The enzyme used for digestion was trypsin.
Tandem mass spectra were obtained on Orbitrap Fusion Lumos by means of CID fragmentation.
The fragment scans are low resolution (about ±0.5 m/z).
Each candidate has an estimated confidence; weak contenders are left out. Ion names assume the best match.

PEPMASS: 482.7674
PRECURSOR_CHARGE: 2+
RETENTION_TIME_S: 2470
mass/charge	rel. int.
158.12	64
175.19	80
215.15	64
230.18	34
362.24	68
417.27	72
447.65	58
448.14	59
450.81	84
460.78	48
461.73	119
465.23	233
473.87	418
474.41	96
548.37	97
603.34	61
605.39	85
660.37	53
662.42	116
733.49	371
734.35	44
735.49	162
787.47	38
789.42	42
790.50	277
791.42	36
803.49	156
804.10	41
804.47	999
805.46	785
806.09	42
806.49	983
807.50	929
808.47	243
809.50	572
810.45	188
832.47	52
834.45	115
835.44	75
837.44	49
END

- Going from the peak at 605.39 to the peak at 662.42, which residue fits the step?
  With a residue mass of 57.02, glycine (G) matches the gap of 57.03.

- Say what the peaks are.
  y1-NH3 (158.12); y1 (175.19); y2-NH3 (215.15); b1 (362.24); y5 (417.27); precursor-H2O^2+ (473.87); b2 (548.37); y6 (603.34); b3 (605.39); b4 (662.42); b5 (733.49); b5 isotope (734.35); b6 (790.50); b6 isotope (791.42)

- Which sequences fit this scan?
  [+304.2071]-GWGGAGR (confidence 99%)

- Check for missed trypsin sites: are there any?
  Missed cleavages: none.

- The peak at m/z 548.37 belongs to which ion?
  The signal at m/z 548.37 corresponds to b2, namely the first 2 residues (GW), charge 1+.

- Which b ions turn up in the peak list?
  b1, b2, b3, b4, b5 and b6.

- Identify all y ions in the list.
  y1, y5 and y6.